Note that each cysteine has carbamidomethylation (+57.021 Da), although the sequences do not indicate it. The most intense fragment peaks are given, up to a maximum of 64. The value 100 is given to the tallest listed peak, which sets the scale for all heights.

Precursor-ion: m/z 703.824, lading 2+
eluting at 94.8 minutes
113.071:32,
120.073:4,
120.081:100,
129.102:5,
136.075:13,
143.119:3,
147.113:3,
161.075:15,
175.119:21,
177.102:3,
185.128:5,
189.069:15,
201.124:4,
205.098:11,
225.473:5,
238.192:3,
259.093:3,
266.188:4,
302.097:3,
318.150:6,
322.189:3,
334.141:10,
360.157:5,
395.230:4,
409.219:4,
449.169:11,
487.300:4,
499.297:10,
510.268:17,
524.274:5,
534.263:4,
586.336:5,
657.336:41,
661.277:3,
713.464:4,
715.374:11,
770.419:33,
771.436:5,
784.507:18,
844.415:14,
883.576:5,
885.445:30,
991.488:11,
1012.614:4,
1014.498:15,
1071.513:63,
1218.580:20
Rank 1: GMFGEDIFTSFR
P(correct): 0.99
Modifications: none | Molecular formula: C64H91N15O19S | Calculated monoisotopic mass: 1405.6336 Da | Share of listed intensity explained: 67% | Bonds covered: 10 of 11 | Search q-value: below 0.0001 | Protein: J domain-containing protein (A0A3Q7HVN5) | Position in protein: 1926-1937 | Measured neutral mass: 1405.633 Da | Order taken from the database: G1-M2
Matched peaks:
120.08	imm. F
161.08	a2
175.12	y1
177.10	internal FG-CO
189.07	b2
205.10	internal FG
302.10	internal GED
322.19	y2
334.14	internal FGE
409.22	y3
449.17	internal FGED
510.27	y4
657.34	y5
770.42	y6
885.45	y7
1014.50	y8
1071.51	y9
1218.58	y10

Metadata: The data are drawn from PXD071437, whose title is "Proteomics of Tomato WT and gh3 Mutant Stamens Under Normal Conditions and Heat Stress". Source species: Solanum lycopersicum. Experimental condition: strain: Micro-Tom; material: stamens from 10 mm floral buds. Proteins were cut into peptides with trypsin. Mass spectrometer used: Q Exactive.